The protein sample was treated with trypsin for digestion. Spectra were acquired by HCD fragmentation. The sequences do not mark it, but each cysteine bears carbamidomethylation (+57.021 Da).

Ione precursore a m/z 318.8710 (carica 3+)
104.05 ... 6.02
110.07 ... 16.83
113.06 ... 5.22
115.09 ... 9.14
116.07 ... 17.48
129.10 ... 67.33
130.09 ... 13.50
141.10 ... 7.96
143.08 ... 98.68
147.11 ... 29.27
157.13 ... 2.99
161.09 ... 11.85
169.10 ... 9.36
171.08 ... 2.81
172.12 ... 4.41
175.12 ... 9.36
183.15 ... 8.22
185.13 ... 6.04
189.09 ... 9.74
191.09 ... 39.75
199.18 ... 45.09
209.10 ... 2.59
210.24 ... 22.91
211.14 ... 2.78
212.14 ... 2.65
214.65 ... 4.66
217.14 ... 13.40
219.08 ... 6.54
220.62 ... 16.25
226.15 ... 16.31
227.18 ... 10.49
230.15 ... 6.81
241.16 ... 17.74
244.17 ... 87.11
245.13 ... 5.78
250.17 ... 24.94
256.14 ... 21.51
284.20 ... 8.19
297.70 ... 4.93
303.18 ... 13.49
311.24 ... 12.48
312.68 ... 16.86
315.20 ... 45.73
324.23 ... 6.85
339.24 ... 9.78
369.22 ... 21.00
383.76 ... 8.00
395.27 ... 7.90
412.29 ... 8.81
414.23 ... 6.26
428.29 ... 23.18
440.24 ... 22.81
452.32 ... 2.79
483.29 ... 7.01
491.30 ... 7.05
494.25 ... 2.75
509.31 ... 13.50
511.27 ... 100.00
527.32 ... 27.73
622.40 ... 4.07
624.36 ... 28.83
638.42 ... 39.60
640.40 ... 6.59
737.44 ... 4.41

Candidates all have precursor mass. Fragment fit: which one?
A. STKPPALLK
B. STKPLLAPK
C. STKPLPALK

Candidate B.

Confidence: 99%
Peak identities: 129.10: y1-H2O | 130.09: y1-NH3 | 147.11: y1 | 161.09: a2 | 171.08: b2-H2O | 189.09: b2 | 214.65: y4 2+ | 226.15: y2-H2O | 244.17: y2 | 315.20: y3 | 324.23: internal PLL | 339.24: internal KPL | 383.76: y7 2+ | 395.27: internal PLLA | 414.23: b4 | 428.29: y4 | 452.32: internal KPLL | 509.31: b5-H2O | 527.32: b5 | 622.40: b6-H2O | 638.42: y6 | 640.40: b6